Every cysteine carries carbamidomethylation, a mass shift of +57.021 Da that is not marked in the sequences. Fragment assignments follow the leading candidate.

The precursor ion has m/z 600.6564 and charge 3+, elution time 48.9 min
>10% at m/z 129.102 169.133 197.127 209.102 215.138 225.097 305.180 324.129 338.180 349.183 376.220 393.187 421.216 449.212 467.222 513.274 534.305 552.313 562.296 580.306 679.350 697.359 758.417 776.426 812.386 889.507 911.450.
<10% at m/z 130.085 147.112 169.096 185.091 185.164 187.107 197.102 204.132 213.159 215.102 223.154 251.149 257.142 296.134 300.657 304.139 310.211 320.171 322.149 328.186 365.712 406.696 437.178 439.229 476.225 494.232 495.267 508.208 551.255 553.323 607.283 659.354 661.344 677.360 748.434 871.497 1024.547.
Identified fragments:
147.112 y1
204.132 y2
305.180 y3
376.220 y4
513.274 y5
257.142 y5^2
300.657 y6^2
697.359 y7
349.183 y7^2
812.386 y8
406.696 y8^2
911.450 y9
1024.547 y10
467.222 b4
580.306 b5
677.360 b6
776.426 b7
889.507 b8
552.313 b10^2
129.102 y1-H2O
130.085 y1-NH3
187.107 y2-NH3
495.267 y5-H2O
679.350 y7-H2O
449.212 b4-H2O
562.296 b5-H2O
659.354 b6-H2O
758.417 b7-H2O
871.497 b8-H2O
215.138 a2
439.229 a4
748.434 a7
169.133 internal PV-CO
185.091 internal PS
185.164 internal VI-CO
197.102 internal SH-CO
197.127 internal PV
209.102 internal HA
213.159 internal VI
215.102 internal VD
223.154 internal HL-CO
225.097 internal SH
251.149 internal HL
296.134 internal SHA
304.139 internal PSH-H2O
310.211 internal LPV
320.171 internal LSH-H2O
322.149 internal PSH
328.186 internal IVD
338.180 internal LSH
393.187 internal PSHA
437.178 internal DPSH
494.232 internal PSHAT
551.255 internal PSHATG
Peptide call: ELSHLPVIVDPSHATGK
Certainty: confident, 99%
Modifications: none; Chemical formula: C80H130N22O25; Calculated mass: 1798.9577 Da; Mass error: -5.8 ppm; Bond coverage: 13 of 16; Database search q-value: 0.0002; Species: Nitrospira moscoviensis

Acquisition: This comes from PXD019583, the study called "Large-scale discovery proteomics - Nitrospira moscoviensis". Organism(s): Nitrospira moscoviensis. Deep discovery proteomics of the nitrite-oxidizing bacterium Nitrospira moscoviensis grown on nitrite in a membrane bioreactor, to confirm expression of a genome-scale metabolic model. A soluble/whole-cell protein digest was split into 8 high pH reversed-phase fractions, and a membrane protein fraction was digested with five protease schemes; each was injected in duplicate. Experimental condition: run type: fraction series; strain: M-1; genome: NZ_CP011801.1; material: cells; medium: NOB mineral salts medium with nitrite; setting: membrane bioreactor, steady state; extract: soluble protein fraction, high pH reversed-phase fractionated; fraction: high pH fraction 5. The digesting enzyme was trypsin. Spectrometer: Q Exactive.